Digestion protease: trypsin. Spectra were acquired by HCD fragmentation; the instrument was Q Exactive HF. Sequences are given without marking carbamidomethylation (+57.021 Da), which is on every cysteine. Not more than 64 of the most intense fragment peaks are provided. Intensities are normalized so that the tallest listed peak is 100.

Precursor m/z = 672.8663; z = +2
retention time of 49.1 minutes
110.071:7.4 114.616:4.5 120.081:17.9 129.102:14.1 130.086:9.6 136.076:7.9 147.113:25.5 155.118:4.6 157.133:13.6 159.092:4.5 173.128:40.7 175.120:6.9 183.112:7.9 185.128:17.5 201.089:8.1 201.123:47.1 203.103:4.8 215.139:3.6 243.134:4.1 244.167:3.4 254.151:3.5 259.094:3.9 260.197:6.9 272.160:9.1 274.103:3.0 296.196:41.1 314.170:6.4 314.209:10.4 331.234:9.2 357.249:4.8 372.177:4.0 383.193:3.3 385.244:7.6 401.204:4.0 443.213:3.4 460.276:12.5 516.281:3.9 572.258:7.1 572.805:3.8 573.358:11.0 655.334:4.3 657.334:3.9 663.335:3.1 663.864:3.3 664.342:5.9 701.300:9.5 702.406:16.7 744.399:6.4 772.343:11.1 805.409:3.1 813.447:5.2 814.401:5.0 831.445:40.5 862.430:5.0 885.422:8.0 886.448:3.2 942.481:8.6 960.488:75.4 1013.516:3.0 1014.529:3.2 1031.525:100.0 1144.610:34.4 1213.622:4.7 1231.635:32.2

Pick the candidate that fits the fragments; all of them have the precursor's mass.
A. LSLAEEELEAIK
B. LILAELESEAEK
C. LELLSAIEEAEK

Answer: A (LSLAEEELEAIK).

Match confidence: 0.99
Assigned peaks:
y1-H2O 129.102
y1-NH3 130.086
y1 147.113
internal-LA-CO 157.133
a2 173.128
b2-H2O 183.112
internal-LA 185.128
internal-AE 201.089
b2 201.123
internal-EL-CO 215.139
internal-EL 243.134
internal-SLA-H2O 254.151
internal-EE 259.094
y2 260.197
internal-SLA 272.160
b3-H2O 296.196
internal-LAE 314.170
b3 314.209
y3 331.234
a4 357.249
internal-EEL 372.177
b4 385.244
internal-SLAE 401.204
internal-LAEE 443.213
y4 460.276
y10(2+) 572.805
y5 573.358
precursor-H2O(2+) 663.864
y6 702.406
y7 831.445
y8-H2O 942.481
y8 960.488
y9-H2O 1013.516
y9 1031.525
y10 1144.610
y11-H2O 1213.622
y11 1231.635